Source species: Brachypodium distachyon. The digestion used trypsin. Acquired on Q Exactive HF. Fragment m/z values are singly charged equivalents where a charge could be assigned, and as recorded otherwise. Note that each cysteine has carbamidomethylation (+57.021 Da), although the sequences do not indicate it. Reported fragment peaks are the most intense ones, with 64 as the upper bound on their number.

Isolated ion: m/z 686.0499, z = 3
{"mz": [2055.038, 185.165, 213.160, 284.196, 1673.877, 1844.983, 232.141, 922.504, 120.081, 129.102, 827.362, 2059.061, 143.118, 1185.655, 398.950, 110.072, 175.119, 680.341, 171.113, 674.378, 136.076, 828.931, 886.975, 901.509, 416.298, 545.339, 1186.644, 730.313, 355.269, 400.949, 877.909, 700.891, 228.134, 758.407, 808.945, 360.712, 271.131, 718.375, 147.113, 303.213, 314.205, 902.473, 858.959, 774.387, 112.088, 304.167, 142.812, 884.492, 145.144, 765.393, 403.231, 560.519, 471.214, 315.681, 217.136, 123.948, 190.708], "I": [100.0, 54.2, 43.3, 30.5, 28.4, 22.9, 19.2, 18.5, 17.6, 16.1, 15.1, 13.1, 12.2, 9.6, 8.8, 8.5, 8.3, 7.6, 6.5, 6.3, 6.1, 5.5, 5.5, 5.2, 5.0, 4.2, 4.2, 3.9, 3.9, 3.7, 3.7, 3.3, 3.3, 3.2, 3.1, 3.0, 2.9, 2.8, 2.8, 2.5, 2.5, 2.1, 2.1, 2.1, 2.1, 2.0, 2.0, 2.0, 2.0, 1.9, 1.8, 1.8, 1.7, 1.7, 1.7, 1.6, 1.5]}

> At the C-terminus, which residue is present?
It is lysine (K).

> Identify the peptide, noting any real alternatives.
  IVAVGTDSKGNINIEELRK	0.99

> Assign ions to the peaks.
147.11 -> y1 +K; 303.21 -> y2 +R; 416.30 -> y3 +L; 545.34 -> y4 +E; 674.38 -> y5 +E; 901.51 -> y7 +NI; 1185.66 -> y10 +GNI; 700.89 -> y12^2 +SK; 758.41 -> y13^2 +D; 1673.88 -> y15 +GT; 886.98 -> y16^2 +V; 922.50 -> y17^2 +A; 213.16 -> b2 +IV; 284.20 -> b3 +A; 129.10 -> y1-18; 884.49 -> y7-17; 828.93 -> y15-17^2; 185.17 -> a2; 143.12 -> internal VA-28; 171.11 -> internal VA; 228.13 -> internal NI; 112.09 -> Imm-R-17

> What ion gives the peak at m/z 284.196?
m/z 284.196, ion b3, the first 3 residues (IVA), charge 1+.

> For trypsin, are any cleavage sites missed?
The number of missed sites is 2: after K9 and R18.

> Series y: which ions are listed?
y1, y2, y3, y4, y5, y7, y10, y12, y13, y15, y16 and y17.